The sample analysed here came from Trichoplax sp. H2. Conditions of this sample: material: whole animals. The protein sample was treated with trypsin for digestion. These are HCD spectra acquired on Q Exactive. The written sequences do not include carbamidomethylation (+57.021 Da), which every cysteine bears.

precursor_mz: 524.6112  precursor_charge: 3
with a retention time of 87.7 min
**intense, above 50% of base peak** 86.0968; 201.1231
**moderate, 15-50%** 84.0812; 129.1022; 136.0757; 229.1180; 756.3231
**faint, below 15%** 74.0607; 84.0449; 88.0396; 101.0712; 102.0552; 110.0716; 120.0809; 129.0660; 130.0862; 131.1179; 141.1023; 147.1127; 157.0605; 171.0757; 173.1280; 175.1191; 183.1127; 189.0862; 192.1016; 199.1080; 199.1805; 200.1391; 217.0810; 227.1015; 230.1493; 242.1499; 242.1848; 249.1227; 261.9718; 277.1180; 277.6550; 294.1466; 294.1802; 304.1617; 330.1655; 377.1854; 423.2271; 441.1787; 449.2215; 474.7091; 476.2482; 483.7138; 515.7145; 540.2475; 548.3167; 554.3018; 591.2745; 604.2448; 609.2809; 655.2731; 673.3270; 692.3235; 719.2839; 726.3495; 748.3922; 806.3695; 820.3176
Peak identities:
immonium L/I	86.0968
immonium K-NH3	84.0812
a2+	199.1805
immonium F	120.0809
immonium T	74.0607
y1+	175.1191
immonium H	110.0716
y10++	609.2809
immonium D	88.0396
immonium E	102.0552
immonium E-H2O	84.0449
y11++	673.3270
y4+	554.3018
y11+++	449.2215
y4++	277.6550
y2+	304.1617
y6+	726.3495
Suggested sequence: ILKFENTGDHLER (99%)
Mods: none
Chemical formula: C69H110N20O22
Calculated mass: 1570.8104 Da
Explained intensity: 33%
Backbone bonds with an ion: 6 of 12
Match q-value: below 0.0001
Observed mass: 1570.812 Da